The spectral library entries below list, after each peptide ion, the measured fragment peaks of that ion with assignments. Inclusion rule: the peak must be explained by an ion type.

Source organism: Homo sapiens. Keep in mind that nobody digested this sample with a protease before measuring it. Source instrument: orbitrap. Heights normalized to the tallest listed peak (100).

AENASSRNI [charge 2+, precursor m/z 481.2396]
84.045 ... 4 (imm(E-H2O)), 86.097 ... 17 (imm(L/I)), 87.056 ... 15 (imm(N))
102.056 ... 17 (imm(E)), 132.102 ... 3 (y1), 141.066 ... 2 (AS-H2O internal)
158.093 ... 11 (NA-CO internal), 159.077 ... 2 (AS internal), 173.093 ... 72 (a2)
186.088 ... 10 (NA internal), 201.087 ... 52 (b2), 226.083 ... 4 (EN-H2O internal)
244.092 ... 3 (EN internal), 246.144 ... 3 (y2), 297.120 ... 4 (b3-H2O)
315.130 ... 20 (b3), 331.171 ... 2 (SSR internal), 358.174 ... 4 (a4)
386.170 ... 3 (b4), 402.244 ... 4 (y3), 472.254 ... 2 (y4-NH3)
489.280 ... 24 (y4), 558.303 ... 3 (y5-H2O), 576.313 ... 84 (y5)
629.335 ... 3 (y6-H2O), 647.348 ... 42 (y6), 716.339 ... 2 (b7)
743.392 ... 7 (y7-H2O), 744.365 ... 19 (y7-NH3), 761.391 ... 100 (y7)
830.380 ... 1 (b8), 872.418 ... 2 (y8-H2O), 873.407 ... 2 (y8-NH3)
Certainty: 0.99

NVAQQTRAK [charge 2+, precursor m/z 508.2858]
72.081 ... 8 (imm(V)), 74.061 ... 6 (imm(T)), 84.045 ... 2 (imm(Q-NH3))
84.082 ... 3 (imm(K-NH3)), 101.072 ... 3 (imm(Q)), 112.088 ... 1 (imm(R-NH3))
129.103 ... 5 (y1-H2O), 147.113 ... 3 (y1), 186.124 ... 59 (a2)
214.119 ... 26 (b2), 229.130 ... 3 (QQ-CO internal), 257.125 ... 1 (QQ internal)
357.206 ... 1 (y6-H2O 2+), 357.702 ... 2 (y6-NH3 2+), 366.215 ... 1 (y6 2+)
475.299 ... 7 (y4), 603.359 ... 15 (y5), 714.392 ... 3 (y6-NH3)
731.413 ... 26 (y6), 784.444 ... 1 (y7-H2O), 785.431 ... 6 (y7-NH3)
802.451 ... 100 (y7), 901.521 ... 8 (y8)
Certainty: 0.99

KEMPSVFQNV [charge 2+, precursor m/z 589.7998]
84.044 ... 16 (imm(E-H2O)), 84.081 ... 55 (imm(K-NH3)), 87.056 ... 14 (imm(N))
101.072 ... 23 (imm(Q)), 101.108 ... 7 (a1), 102.056 ... 4 (imm(E))
104.053 ... 5 (imm(M)), 118.087 ... 17 (y1), 120.081 ... 100 (imm(F))
169.098 ... 3 (SV-H2O internal), 185.093 ... 3 (PS internal), 187.107 ... 8 (SV internal)
214.118 ... 3 (y2-H2O), 215.103 ... 22 (y2-NH3), 232.130 ... 29 (y2)
240.134 ... 10 (b2-H2O), 243.108 ... 9 (QN internal), 258.144 ... 3 (b2)
266.150 ... 11 (PSV-H2O internal), 276.135 ... 31 (FQ internal), 284.160 ... 11 (PSV internal)
342.178 ... 10 (y3-H2O), 343.160 ... 4 (y3-NH3), 360.187 ... 4 (y3)
371.173 ... 13 (b3-H2O), 389.188 ... 30 (b3), 431.228 ... 8 (PSVF internal)
490.231 ... 10 (y4-NH3), 555.258 ... 4 (b5-H2O), 559.284 ... 9 (PSVFQ internal)
573.269 ... 5 (b5), 644.338 ... 15 (a6), 654.326 ... 18 (b6-H2O)
672.339 ... 91 (b6), 773.391 ... 3 (y7-NH3), 790.408 ... 10 (y7)
801.394 ... 4 (b7-H2O), 819.398 ... 54 (b7), 947.455 ... 42 (b8)
Certainty: 0.99

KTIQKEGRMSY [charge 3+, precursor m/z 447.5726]
101.071 ... 17 (imm(Q)), 101.108 ... 3 (a1), 102.056 ... 5 (imm(E))
136.076 ... 22 (imm(Y)), 182.082 ... 17 (y1), 187.144 ... 41 (TI-CO internal)
197.129 ... 6 (TI-H2O internal), 212.139 ... 5 (b2-H2O), 213.124 ... 7 (b2-NH3)
215.139 ... 10 (TI internal), 230.150 ... 2 (b2), 242.150 ... 6 (IQ internal)
257.162 ... 4 (QK internal), 269.114 ... 6 (y2), 326.210 ... 2 (b3-NH3)
343.196 ... 4 (TIQ internal), 343.239 ... 5 (b3), 356.205 ... 2 (b6-NH3 2+)
427.197 ... 3 (y7-NH3 2+), 441.570 ... 2 (prec-H2O 3+), 454.267 ... 8 (b4-NH3)
471.291 ... 5 (b4), 547.768 ... 2 (y9-NH3 2+), 613.277 ... 79 (y5)
724.305 ... 14 (y6-H2O), 742.320 ... 100 (y6), 870.416 ... 81 (y7)
980.459 ... 54 (y8-H2O), 998.475 ... 52 (y8), 1111.555 ... 30 (y9)
1212.606 ... 98 (y10)
Certainty: 0.99